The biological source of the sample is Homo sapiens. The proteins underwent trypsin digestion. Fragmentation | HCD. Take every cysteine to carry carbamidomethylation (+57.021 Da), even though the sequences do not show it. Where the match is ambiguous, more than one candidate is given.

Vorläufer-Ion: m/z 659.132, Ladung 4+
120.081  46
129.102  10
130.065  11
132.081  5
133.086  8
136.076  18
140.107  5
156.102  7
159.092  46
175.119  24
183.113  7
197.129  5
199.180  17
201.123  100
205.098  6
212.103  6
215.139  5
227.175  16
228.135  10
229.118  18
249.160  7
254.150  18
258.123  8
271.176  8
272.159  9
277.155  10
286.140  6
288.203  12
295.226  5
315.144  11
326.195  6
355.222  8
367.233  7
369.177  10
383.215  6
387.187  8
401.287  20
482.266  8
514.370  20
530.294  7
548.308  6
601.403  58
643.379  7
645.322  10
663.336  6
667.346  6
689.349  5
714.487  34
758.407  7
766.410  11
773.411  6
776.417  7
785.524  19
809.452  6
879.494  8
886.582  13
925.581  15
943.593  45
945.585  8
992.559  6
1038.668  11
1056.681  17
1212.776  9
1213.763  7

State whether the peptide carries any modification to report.
No modifications to list.

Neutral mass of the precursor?
2632.499 Da, i.e. (m/z − 1.00728) × 4.

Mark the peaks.
175.119	y1 +R
288.203	y2 +I
401.287	y3 +L
514.370	y4 +L
601.403	y5 +S
714.487	y6 +L
785.524	y7 +A
943.593	y9 +GT
1056.681	y10 +L
1212.776	y12 +GV
229.118	b2 +DI
286.140	b3 +G
387.187	b4 +T
663.336	b6 +LY
776.417	b7 +L
271.176	y2-NH3
925.581	y9-H2O
1038.668	y10-H2O
369.177	b4-H2O
645.322	b6-H2O
758.407	b7-H2O
201.123	a2
197.129	int(TL-H2O)
199.180	int(LL-CO)
205.098	int(FG)
215.139	int(TL)
227.175	int(LL)
228.135	int(AGV)
249.160	int(LY-CO)
254.150	int(IGT-H2O)
258.123	int(AW)
272.159	int(IGT)
277.155	int(LY)
315.144	int(GAW)
120.081	immonium F
136.076	immonium Y
159.092	immonium W

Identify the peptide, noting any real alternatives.
DIGTLYLLFGAWAGVLGTALSLLIR, 0.99

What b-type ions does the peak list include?
b2, b3, b4, b6 and b7.

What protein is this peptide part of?
Cytochrome c oxidase subunit 1 (MT-CO1, P00395), residues 14 to 38.

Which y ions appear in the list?
y1, y2, y3, y4, y5, y6, y7, y9, y10 and y12.

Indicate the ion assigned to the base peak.
That's a2 at m/z 201.123, in other words the first 2 residues (DI), charge 1+, minus CO.